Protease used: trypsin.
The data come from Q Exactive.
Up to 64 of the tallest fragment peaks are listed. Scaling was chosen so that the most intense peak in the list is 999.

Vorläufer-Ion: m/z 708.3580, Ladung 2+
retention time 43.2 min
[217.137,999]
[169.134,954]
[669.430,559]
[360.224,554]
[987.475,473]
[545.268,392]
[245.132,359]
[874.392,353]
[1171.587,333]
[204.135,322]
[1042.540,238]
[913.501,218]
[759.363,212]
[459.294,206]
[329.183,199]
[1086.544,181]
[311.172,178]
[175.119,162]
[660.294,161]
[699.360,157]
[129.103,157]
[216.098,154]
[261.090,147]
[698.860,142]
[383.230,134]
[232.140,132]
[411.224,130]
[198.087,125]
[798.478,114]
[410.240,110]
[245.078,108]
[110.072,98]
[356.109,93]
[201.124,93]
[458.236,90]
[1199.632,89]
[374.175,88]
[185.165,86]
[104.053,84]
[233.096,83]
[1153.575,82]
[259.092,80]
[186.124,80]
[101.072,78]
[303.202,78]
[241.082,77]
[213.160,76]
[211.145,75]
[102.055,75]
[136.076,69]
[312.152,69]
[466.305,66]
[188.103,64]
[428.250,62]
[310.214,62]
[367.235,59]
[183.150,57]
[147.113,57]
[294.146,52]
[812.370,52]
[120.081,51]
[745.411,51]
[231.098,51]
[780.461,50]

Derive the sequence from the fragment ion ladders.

Charge 2+ and m/z 708.3580 put the neutral mass of the precursor at 1414.701 Da.

y series, C-terminal residue first, counted from water plus a proton (19.018):
y1 147.113: +128.095 = K
y2 204.135: +57.022 = G
y3 303.202: +99.067 = V
y4 360.224: +57.022 = G
y5 459.294: +99.070 = V
y7 669.430: +210.136 = a gap that could be L/I + P
y8 798.478: +129.048 = E
y9 913.501: +115.023 = D
y10 1042.540: +129.039 = E
y11 1171.587: +129.047 = E
From the final y ion to the full peptide (MH+): 244.12 = a gap that could be F + P, or L/I + M

Series: b; read from: N-terminus; start: a proton (1.007):
b2 245.132: +244.125 = a gap that could be F + P, or L/I + M
b3 374.175: +129.043 = E

What the steps support is <244.125>EEDE<210.136>VGVGK; they leave the rest open.

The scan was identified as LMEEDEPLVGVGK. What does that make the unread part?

- LM: calculated 244.125, observed 244.125
- PL: calculated 210.137, observed 210.136
Total: 1414.701 Da calculated, 1414.701 Da from the precursor.

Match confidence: 99%
Fragment matches: 147.113 -> y1, 204.135 -> y2, 303.202 -> y3, 360.224 -> y4, 459.294 -> y5, 669.430 -> y7, 798.478 -> y8, 913.501 -> y9, 1042.540 -> y10, 1171.587 -> y11, 245.132 -> b2, 374.175 -> b3, 129.103 -> y1-18, 186.124 -> y2-18, 780.461 -> y8-18, 1153.575 -> y11-18, 217.137 -> a2, 699.360 -> precursor-18^2, 183.150 -> int. PL-28, 185.165 -> int. LV-28, 211.145 -> int. PL, 213.160 -> int. LV, 231.098 -> int. EE-28, 233.096 -> int. ME-28, 241.082 -> int. EE-18, 245.078 -> int. ED, 259.092 -> int. EE, 261.090 -> int. ME, 310.214 -> int. PLV, 367.235 -> int. PLVG, 466.305 -> int. PLVGV, 102.055 -> E immonium, 104.053 -> M immonium
Probably co-isolated: QSLVLDVDSPEGR (2+), giving 175.119 -> y1, 216.098 -> b2, 232.140 -> y2, 329.183 -> b3, 428.250 -> b4, 458.236 -> y4, 545.268 -> y5, 660.294 -> y6, 759.363 -> y7, 874.392 -> y8, 987.475 -> y9, 1086.544 -> y10, 1199.632 -> y11